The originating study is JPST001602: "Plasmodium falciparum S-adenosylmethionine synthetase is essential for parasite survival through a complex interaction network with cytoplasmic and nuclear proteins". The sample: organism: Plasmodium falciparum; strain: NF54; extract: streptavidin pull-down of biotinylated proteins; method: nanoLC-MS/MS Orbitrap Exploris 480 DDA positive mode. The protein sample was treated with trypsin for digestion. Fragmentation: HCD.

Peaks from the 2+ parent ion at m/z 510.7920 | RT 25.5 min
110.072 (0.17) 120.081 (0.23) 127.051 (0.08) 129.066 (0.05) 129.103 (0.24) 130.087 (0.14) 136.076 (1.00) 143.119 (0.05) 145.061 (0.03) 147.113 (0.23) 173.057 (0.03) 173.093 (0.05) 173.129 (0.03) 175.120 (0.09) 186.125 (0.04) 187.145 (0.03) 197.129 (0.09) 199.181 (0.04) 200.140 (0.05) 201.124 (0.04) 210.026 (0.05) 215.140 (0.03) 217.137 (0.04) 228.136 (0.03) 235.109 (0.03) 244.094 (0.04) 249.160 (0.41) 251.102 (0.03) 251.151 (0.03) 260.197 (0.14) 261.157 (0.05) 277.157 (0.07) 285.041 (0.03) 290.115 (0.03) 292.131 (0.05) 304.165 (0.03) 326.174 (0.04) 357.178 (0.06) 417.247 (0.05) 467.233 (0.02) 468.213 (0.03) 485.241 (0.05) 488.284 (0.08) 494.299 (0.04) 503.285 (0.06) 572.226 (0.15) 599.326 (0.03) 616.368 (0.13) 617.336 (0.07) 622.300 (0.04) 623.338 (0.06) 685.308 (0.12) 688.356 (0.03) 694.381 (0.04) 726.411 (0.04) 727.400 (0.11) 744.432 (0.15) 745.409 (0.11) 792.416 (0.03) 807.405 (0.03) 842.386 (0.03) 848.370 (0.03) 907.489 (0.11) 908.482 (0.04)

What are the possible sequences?
LYQLNEIK (confidence 0.99)

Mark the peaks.
  129.103 y1-H2O
  130.087 y1-NH3
  136.076 immonium Y
  147.113 y1
  200.140 int. LN-CO
  228.136 int. LN
  244.094 int. NE
  249.160 a2
  260.197 y2
  277.157 b2
  292.131 int. YQ
  357.178 int. LNE
  503.285 y4
  616.368 y5
  726.411 y6-H2O
  727.400 y6-NH3
  744.432 y6
  907.489 y7